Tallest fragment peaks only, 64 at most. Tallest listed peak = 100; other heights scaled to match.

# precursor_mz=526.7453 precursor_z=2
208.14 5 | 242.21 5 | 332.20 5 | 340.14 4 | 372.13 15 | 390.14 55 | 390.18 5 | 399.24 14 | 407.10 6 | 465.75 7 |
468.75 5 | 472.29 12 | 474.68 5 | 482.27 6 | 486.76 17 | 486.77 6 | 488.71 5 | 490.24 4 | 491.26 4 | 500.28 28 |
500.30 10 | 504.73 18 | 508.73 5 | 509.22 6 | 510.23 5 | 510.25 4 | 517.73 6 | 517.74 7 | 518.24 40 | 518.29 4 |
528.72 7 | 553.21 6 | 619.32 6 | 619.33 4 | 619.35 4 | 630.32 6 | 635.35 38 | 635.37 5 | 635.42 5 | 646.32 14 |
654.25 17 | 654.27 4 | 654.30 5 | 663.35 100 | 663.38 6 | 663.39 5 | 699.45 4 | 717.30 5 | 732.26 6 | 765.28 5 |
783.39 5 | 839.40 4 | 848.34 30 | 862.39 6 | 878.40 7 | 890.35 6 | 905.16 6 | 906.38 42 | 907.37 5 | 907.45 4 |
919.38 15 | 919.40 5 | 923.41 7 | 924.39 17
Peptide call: RLETYY[Phospho]K
Probability correct: 95%
Modifications: phosphorylation on Y6; Explained intensity: 55%; Source protein: Adenylate kinase isoenzyme 1 (AK1, P00568); Residues: 149-155; Organism: Homo sapiens; Order not fixed by the main ion series: R1-E3
Assignments: y2-H2O 372.13, y2 390.14, b3 399.24, a4 472.29, b4-H2O 482.27, b4 500.28, prec-H2O++ 517.74, prec-NH3++ 518.24, y3 553.21, a5 635.35, b5-NH3 646.32, y4 654.25, b5 663.35, y5-H2O 765.28, b6 906.38

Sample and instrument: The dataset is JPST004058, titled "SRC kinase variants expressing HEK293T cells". The sample analysed here came from Homo sapiens. The sample: strain: HEK293T; material: cell lysate; extract: TiO2 phosphopeptide enrichment. Proteins were subjected to digestion with trypsin.